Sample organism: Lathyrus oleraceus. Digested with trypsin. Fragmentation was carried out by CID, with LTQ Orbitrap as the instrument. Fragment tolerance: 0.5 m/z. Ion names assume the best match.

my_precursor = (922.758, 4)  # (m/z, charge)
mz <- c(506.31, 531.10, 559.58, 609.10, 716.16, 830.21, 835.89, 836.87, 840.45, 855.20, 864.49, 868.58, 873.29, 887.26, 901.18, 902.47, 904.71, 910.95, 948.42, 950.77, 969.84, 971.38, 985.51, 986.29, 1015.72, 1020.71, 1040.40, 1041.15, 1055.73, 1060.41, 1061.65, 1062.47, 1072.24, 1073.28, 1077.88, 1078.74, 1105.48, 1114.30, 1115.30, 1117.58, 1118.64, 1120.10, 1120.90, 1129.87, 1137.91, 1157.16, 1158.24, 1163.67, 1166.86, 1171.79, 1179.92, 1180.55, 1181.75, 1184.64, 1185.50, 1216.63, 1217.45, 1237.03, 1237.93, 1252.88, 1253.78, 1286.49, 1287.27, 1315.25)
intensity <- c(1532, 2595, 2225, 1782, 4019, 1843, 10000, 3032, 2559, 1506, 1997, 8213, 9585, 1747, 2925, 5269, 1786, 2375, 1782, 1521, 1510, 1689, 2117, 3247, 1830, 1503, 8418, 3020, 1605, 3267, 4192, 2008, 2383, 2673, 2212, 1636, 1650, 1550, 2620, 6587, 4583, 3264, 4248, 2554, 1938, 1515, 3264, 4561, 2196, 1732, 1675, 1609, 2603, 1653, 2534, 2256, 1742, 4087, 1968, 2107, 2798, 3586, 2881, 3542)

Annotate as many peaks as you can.
y22(3+) 835.89, y23(3+) 873.29, y10 1117.58, y24(3+) 902.47, y10 iso1 1118.64, y30(3+) 1163.67, b28(3+) 1061.65, b21(2+) 1237.03, b22(2+) 1286.49, y9 1060.41, b19(2+) 1129.87, b18(2+) 1072.24, y11 1216.63, y10(2+) 559.58, y28(3+) 1077.88, y22(2+) 1252.88, b17(2+) 1015.72, y11(2+) 609.10, y11 iso1 1217.45, b10 1184.64, b20(2+) 1180.55, y4 506.31, y17(2+) 950.77

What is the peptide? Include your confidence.
SLEQIYLHSLPIKEHQIIDTLVGPTLKDEVMK
Match probability: 99%

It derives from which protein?
Small ribosomal subunit protein uS5 (KIW84_061277, A0A9D4W535, Pisum sativum), residues 64 to 95 (not unique: other genes encoding it, 1).

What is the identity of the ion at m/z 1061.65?
m/z 1061.65 is identified as b28(3+), representing the first 28 residues (SLEQIYLHSLPIKEHQIIDTLVGPTLKD), charge 3+.

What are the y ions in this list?
y4, y9, y10, y11, y17, y22, y23, y24, y28 and y30.